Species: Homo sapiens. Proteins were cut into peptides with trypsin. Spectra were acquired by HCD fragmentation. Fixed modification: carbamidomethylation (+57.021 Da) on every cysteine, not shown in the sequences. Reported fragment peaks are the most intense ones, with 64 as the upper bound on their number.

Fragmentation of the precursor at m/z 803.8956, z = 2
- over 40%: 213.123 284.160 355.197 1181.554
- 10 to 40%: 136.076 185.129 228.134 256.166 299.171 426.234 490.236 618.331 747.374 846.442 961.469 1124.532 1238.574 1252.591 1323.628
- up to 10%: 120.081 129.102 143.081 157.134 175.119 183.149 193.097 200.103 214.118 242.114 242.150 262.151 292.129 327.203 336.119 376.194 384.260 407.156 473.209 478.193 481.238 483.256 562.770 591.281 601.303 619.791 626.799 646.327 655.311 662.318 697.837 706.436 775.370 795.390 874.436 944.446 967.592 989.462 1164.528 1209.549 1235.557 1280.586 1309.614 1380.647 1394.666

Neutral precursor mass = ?
Result 1605.777 Da; calc: (m/z − 1.00728) × 2.

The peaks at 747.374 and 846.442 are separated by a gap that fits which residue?
The gap is 99.068, which matches valine (V), residue mass 99.068.

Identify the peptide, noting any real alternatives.
* (+42.01)-ALAAGGYDVEKNNSR [high]

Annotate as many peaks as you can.
y1+ = 175.119; y2+ = 262.151; y3+ = 376.194; y4+ = 490.236; y5+ = 618.331; y6+ = 747.374; y7+ = 846.442; y8+ = 961.469; y8++ = 481.238; y9+ = 1124.532; y9++ = 562.770; y10+ = 1181.554; y10++ = 591.281; y11+ = 1238.574; y11++ = 619.791; y12+ = 1309.614; y12++ = 655.311; y13+ = 1380.647; b5+ = 426.234; b6+ = 483.256; b10+ = 989.462; y4-NH3+ = 473.209; y5-NH3+ = 601.303; y8-NH3+ = 944.446; y10-NH3+ = 1164.528; AA internal = 143.081; LA-CO internal = 157.134; LA internal = 185.129; AAG internal = 200.103; LAA internal = 256.166; GYD internal = 336.119; immonium Y = 136.076

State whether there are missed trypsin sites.
Uncut after K11; total 1.

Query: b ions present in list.
b5, b6 and b10.

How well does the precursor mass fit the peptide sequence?
m/z calculated: 803.8946. Resulting error: +1.2 ppm.

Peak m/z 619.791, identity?
m/z 619.791 is y11++: the last 11 residues (GGYDVEKNNSR), charge 2+.